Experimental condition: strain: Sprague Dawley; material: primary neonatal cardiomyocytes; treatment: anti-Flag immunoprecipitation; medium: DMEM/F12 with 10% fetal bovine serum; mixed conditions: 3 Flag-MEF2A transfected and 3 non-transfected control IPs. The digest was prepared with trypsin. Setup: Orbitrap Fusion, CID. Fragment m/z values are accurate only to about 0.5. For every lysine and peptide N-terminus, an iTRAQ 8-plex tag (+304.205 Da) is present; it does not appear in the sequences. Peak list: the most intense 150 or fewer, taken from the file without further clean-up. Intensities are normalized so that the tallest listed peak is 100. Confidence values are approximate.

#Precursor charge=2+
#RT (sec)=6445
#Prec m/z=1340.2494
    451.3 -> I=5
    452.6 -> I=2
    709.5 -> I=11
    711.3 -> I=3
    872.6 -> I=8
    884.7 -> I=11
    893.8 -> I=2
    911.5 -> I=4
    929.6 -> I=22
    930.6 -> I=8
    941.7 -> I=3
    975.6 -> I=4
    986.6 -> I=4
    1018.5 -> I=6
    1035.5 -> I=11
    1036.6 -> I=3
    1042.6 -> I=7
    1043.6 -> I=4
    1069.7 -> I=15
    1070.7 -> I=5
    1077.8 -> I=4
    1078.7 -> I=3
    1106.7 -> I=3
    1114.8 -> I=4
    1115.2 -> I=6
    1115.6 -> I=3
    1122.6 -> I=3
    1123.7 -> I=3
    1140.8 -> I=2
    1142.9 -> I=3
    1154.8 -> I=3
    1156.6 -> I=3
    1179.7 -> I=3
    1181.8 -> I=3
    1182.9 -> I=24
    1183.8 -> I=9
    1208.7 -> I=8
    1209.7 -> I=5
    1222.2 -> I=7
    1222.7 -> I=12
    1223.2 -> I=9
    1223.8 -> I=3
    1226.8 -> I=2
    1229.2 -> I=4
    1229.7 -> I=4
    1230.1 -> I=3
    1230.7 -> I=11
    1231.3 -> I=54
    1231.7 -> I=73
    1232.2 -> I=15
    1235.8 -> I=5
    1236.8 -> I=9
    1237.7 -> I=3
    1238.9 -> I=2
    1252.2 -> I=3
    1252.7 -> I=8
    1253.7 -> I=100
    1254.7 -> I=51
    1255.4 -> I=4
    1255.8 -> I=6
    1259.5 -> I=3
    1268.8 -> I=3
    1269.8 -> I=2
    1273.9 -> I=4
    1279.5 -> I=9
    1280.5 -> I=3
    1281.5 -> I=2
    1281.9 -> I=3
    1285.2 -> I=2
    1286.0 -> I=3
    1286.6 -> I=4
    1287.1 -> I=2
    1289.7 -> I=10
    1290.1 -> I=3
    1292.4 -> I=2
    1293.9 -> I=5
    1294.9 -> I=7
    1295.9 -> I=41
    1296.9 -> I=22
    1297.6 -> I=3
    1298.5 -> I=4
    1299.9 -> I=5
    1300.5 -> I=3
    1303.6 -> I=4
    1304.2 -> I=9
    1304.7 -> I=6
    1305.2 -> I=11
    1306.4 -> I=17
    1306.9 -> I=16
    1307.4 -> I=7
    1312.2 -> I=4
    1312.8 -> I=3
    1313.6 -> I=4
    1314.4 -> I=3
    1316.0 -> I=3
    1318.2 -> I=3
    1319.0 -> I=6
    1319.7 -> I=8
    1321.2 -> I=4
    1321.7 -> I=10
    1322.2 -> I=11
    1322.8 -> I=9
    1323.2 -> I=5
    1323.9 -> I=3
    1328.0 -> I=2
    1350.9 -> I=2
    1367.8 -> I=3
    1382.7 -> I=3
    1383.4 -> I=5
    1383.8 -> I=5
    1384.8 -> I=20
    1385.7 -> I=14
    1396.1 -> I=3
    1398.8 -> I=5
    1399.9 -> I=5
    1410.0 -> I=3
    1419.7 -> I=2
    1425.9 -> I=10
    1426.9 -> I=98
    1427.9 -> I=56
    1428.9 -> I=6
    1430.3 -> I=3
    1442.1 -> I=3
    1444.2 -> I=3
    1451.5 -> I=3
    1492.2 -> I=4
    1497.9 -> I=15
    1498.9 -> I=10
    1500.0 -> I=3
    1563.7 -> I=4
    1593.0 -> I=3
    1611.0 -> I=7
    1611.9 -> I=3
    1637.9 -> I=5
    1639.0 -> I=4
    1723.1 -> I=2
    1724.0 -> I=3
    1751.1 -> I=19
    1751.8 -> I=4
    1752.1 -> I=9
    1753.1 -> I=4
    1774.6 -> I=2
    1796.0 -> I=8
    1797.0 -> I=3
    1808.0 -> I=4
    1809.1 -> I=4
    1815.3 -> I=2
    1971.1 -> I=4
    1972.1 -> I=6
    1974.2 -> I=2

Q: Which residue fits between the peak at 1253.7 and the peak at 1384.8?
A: The gap is 131.1, which matches methionine (M), residue mass 131.0.

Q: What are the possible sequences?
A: FKGQILMPNIGYGSNK (0.99)

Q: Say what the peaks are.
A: 451.3 [y1]; 709.5 [y4]; 872.6 [y5]; 884.7 [b2]; 929.6 [y6]; 930.6 [y6 iso1]; 941.7 [b3]; 1042.6 [y7]; 1043.6 [y7 iso1]; 1069.7 [b4]; 1070.7 [b4 iso1]; 1154.8 [a5]; 1156.6 [y8]; 1182.9 [b5]; 1183.8 [b5 iso1]; 1235.8 [y9-H2O]; 1236.8 [y9-NH3]; 1237.7 [y9-NH3 iso1]; 1253.7 [y9]; 1254.7 [y9 iso1]; 1295.9 [b6]; 1296.9 [b6 iso1]; 1367.8 [y10-NH3]; 1384.8 [y10]; 1385.7 [y10 iso1]; 1426.9 [b7]; 1427.9 [b7 iso1]; 1497.9 [y11]; 1498.9 [y11 iso1]; 1593.0 [y12-H2O]; 1611.0 [y12]; 1611.9 [y12 iso1]; 1637.9 [b9]; 1639.0 [b9 iso1]; 1723.1 [a10]; 1751.1 [b10]; 1796.0 [y14]; 1797.0 [y14 iso1]; 1971.1 [b12]; 1972.1 [b12 iso1]

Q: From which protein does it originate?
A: Large ribosomal subunit protein eL32 (Rpl32, P62912), residues 49 to 64; the same sequence is also encoded elsewhere (other genes: 3).

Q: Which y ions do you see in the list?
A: y1, y4, y5, y6, y7, y8, y9, y10, y11, y12 and y14.

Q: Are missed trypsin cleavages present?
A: After K2; 1 in total.

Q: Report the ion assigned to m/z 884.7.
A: m/z 884.7 is assigned as b2, that is, the first 2 residues (FK), charge 1+.